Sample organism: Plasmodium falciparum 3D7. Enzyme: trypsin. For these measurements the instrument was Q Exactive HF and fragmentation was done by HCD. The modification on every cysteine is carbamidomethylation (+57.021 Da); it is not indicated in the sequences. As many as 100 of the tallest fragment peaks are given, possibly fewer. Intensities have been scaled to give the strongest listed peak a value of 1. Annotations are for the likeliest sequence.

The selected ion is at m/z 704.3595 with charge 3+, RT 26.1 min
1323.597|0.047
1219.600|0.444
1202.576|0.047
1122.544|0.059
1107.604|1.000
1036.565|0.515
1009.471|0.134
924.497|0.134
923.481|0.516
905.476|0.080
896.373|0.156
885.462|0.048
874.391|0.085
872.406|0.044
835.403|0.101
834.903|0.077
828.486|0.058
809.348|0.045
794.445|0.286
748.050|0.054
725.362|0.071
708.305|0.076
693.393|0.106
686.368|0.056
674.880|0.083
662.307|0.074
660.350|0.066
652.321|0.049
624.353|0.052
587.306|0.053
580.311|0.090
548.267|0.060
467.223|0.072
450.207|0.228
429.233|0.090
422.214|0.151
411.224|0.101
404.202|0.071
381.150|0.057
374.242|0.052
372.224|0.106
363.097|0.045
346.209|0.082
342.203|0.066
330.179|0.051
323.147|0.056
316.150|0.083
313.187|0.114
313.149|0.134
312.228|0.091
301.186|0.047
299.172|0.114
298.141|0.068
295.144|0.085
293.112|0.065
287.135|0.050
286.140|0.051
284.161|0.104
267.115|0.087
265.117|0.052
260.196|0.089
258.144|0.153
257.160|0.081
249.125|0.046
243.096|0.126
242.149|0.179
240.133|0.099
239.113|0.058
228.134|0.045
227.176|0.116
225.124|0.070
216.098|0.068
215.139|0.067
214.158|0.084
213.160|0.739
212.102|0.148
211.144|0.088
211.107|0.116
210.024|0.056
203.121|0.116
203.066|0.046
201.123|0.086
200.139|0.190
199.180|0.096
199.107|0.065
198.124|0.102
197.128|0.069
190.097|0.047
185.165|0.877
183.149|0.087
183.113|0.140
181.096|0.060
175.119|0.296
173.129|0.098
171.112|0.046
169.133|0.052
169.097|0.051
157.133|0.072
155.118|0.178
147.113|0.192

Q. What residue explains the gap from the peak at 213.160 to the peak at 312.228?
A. Gap of 99.068 observed, consistent with residue mass 99.068 for valine (V).

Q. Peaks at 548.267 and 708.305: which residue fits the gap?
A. Subtraction gives 160.038, which matches the residue mass of cysteine (C) with carbamidomethylation (160.031).

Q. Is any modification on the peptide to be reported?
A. No, nothing to report.

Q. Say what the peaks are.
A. y1+ = 147.113 | a2+ = 185.165 | b2+ = 213.160 | y2-H2O+ = 257.160 | y2-NH3+ = 258.144 | b3+ = 312.228 | int. PNT = 313.149 | y3+ = 346.209 | int. CSD = 363.097 | int. PNTH = 450.207 | y5+ = 548.267 | int. PNTHPI = 660.350 | b13-H2O++ = 693.393 | y6+ = 708.305 | y7+ = 809.348 | y15++ = 834.903 | y15++ isotope = 835.403 | y8+ = 896.373 | y9+ = 1009.471 | y10+ = 1122.544 | y11-NH3+ = 1202.576 | y11+ = 1219.600

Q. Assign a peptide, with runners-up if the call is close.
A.
#1 VLVMPNTHPIISTCSDAQK	99%

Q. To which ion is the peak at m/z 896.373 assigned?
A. The peak at m/z 896.373 is the ion y8+, which here means the last 8 residues (STCSDAQK), charge 1+.